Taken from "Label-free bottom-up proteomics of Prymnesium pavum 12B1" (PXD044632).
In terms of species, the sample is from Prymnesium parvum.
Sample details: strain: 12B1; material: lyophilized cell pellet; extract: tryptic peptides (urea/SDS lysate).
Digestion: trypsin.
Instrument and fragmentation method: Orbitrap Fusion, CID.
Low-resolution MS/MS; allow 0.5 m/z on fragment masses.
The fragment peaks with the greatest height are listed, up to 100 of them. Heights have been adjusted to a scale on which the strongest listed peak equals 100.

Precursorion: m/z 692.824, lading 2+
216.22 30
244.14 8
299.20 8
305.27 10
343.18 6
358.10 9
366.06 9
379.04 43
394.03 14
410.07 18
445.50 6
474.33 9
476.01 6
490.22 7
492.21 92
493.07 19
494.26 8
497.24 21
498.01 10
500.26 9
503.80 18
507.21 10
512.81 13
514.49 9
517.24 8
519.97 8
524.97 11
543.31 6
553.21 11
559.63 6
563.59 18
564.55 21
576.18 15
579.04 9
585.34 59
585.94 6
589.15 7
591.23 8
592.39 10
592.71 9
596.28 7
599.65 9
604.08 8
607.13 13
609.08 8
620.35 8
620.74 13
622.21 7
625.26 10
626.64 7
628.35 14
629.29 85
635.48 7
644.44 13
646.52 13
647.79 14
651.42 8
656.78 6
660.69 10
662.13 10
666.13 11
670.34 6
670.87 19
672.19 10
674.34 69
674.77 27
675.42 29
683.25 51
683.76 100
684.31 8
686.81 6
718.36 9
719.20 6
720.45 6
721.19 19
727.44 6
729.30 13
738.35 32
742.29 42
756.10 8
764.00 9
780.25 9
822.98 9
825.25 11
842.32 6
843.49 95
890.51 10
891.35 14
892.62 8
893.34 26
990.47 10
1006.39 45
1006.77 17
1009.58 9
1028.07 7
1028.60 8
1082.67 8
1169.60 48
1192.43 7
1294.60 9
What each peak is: 492.21: y(4), 629.29: y(5) +H, 742.29: y(6) +I, 843.49: y(7) +T, 1006.39: y(8) +Y, 503.80: y(8)^2, 1169.60: y(9) +Y, 585.34: y(9)^2, 216.22: b(2) +TN, 379.04: b(3) +Y, 893.34: b(7), 625.26: b(5)-H2O, 738.35: b(6)-H2O, 1192.43: b(10)-H2O, 683.76: prec-H2O^2, 493.07: y(4) iso1
Top hit: TNYYTIHSTER, probability 99%
Modified residues: none
Calculated mass: 1383.6419 Da
Bonds covered: 6 of 10
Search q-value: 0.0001
From protein: U-box domain-containing protein (AB1Y20_011561, A0AB34IGV7)
Residues: 455-465
Precursor neutral mass: 1383.633 Da
Order taken from the database: T1-N2, S8-R11